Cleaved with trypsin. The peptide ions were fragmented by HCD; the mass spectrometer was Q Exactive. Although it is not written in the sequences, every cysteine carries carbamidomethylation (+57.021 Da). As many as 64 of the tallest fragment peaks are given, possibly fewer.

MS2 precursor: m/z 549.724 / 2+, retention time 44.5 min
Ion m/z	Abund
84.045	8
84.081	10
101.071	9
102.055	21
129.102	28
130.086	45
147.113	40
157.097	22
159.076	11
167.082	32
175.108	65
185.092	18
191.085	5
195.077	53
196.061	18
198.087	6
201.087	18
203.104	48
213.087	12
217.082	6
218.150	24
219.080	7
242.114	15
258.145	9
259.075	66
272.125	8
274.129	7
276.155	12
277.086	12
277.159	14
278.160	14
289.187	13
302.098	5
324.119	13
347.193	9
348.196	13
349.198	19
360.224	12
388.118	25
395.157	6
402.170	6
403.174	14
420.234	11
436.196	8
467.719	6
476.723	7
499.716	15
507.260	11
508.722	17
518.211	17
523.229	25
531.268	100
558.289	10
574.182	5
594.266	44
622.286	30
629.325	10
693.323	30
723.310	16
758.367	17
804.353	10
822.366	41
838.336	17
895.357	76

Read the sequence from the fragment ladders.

The precursor at m/z 549.724, charge 2+, has a neutral mass of 1097.433 Da.

y ladder from the C-terminus, baseline water + proton = 19.018:
y1 147.113: +128.095 = K
y2 218.150: +71.037 = A
y3 289.187: +71.037 = A
y4 360.224: +71.037 = A
y5 507.260: +147.036 = M(+15.99)
y6 622.286: +115.026 = D
y7 693.323: +71.037 = A
y8 822.366: +129.043 = E
Delta mass, final y ion to intact peptide (MH+): 276.07 = possibly E + M(+15.99)

The steps fix [276.07]EADM(+15.99)AAAK, where a mass stands for residues that they leave open.

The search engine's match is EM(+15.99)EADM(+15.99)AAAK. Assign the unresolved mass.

276.07: EM(+15.99), 276.078 by calculation
Total: 1097.437 Da calculated, 1097.433 Da from the precursor.

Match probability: 0.90
Labelled peaks: 84.045 [E-H2O immonium], 84.081 [K-NH3 immonium], 102.055 [a1], 129.102 [y1-H2O], 130.086 [y1-NH3], 147.113 [y1], 213.087 [b2-CH4SO], 218.150 [y2], 259.075 [b2-H2O], 277.086 [b2], 289.187 [y3], 360.224 [y4], 388.118 [b3-H2O], 403.174 [y8-NH3++], 507.260 [y5], 558.289 [y6-CH4SO], 574.182 [b5-H2O], 622.286 [y6], 629.325 [y7-CH4SO], 693.323 [y7], 758.367 [y8-CH4SO], 804.353 [y8-H2O], 822.366 [y8]
Looks chimeric with: TTGNEASTCR (2+, m/z 548.74): 203.104 [b2], 436.196 [y3], 523.229 [y4], 594.266 [y5], 723.310 [y6]